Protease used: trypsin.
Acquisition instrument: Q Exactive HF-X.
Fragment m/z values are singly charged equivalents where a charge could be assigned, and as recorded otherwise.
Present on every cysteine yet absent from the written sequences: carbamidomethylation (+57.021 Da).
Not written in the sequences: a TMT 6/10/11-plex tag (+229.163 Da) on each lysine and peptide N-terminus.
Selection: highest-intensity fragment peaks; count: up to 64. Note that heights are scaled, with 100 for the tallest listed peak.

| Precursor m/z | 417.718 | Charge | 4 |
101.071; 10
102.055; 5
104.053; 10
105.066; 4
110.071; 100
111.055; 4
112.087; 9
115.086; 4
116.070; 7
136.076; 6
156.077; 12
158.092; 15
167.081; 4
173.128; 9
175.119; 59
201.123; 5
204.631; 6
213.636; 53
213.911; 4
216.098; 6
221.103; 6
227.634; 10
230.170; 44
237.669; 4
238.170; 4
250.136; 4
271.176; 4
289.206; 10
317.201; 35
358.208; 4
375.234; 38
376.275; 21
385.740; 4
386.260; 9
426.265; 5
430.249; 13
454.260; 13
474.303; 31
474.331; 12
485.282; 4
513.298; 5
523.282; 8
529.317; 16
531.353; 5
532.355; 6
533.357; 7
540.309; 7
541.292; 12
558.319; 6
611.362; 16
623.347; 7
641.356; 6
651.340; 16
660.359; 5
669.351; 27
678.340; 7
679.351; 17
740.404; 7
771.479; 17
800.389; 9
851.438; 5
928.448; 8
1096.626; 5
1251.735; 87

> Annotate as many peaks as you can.
175.119 is y1 | 375.234 is y3 | 474.303 is y4 | 611.362 is y5 | 740.404 is y6 | 317.201 is b1 | 454.260 is b2 | 227.634 is b2 2+ | 541.292 is b3 | 669.351 is b4 | 800.389 is b5 | 928.448 is b6 | 158.092 is y1-NH3 | 271.176 is y2-NH3 | 358.208 is y3-NH3 | 851.438 is y7-NH3 | 523.282 is b3-H2O | 651.340 is b4-H2O | 289.206 is a1 | 426.265 is a2 | 513.298 is a3 | 641.356 is a4 | 173.128 is int(SL-CO) | 201.123 is int(SL) | 216.098 is int(SQ) | 101.071 is imm(Q) | 102.055 is imm(E) | 104.053 is imm(M) | 110.071 is imm(H) | 112.087 is imm(R-NH3) | 230.170 is intact tag

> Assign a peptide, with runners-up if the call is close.
SHSQMQEHVSLR 99%

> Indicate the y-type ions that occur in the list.
y1, y3, y4, y5 and y6.

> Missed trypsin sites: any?
Zero missed sites.

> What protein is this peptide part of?
Collagen alpha-1(VI) chain (COL6A1, P12109), residues 666 to 677.